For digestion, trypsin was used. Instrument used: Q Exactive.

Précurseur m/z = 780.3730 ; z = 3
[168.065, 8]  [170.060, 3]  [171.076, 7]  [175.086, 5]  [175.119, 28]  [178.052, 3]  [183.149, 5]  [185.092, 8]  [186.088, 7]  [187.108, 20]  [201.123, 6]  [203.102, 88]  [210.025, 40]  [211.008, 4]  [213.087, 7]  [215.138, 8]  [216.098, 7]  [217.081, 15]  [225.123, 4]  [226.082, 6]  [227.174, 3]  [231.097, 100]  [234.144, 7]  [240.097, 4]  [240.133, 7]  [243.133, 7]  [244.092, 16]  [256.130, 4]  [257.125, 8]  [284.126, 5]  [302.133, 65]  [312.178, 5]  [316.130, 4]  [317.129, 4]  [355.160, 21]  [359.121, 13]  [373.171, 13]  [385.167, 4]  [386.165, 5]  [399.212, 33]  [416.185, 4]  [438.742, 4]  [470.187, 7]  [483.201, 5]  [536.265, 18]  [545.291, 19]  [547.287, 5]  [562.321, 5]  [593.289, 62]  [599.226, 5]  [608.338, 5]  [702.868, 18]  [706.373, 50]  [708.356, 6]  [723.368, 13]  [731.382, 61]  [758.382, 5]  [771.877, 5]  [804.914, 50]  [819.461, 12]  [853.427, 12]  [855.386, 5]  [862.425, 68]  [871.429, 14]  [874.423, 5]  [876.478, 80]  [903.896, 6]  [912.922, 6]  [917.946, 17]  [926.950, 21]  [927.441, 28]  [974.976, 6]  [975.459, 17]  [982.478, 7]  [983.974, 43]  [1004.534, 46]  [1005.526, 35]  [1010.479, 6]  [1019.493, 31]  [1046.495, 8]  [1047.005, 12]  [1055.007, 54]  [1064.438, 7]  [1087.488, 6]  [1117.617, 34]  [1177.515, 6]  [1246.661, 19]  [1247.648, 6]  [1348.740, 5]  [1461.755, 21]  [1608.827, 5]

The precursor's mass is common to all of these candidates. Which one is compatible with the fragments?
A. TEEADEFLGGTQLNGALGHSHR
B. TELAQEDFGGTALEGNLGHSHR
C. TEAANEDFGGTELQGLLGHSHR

Answer C: TEAANEDFGGTELQGLLGHSHR.

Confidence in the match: 0.99
Peak annotations: 175.119 is y1; 186.088 is internal AN; 203.102 is a2; 213.087 is b2-H2O; 215.138 is internal EL-CO; 216.098 is internal GGT; 225.123 is internal EL-H2O; 226.082 is internal NE-H2O; 227.174 is internal LL; 231.097 is b2; 243.133 is internal EL; 244.092 is internal NE; 257.125 is internal AAN; 284.126 is b3-H2O; 302.133 is b3; 312.178 is y2; 355.160 is b4-H2O; 359.121 is internal NED; 373.171 is b4; 386.165 is internal EAAN; 399.212 is y3; 438.742 is y8^2+; 470.187 is b5-NH3; 536.265 is y4; 593.289 is y5; 599.226 is b6-NH3; 702.868 is y13^2+; 706.373 is y6; 731.382 is y14^2+; 804.914 is y15^2+; 819.461 is y7; 853.427 is y16-H2O^2+; 862.425 is y16^2+; 876.478 is y8; 917.946 is y17-H2O^2+; 926.950 is y17^2+; 974.976 is y18-H2O^2+; 975.459 is y18-NH3^2+; 983.974 is y18^2+; 1004.534 is y9; 1010.479 is y19-H2O^2+; 1019.493 is y19^2+; 1046.495 is y20-NH3^2+; 1047.005 is y20-NH3^2+ M+1; 1055.007 is y20^2+; 1117.617 is y10; 1246.661 is y11; 1461.755 is y14; 1608.827 is y15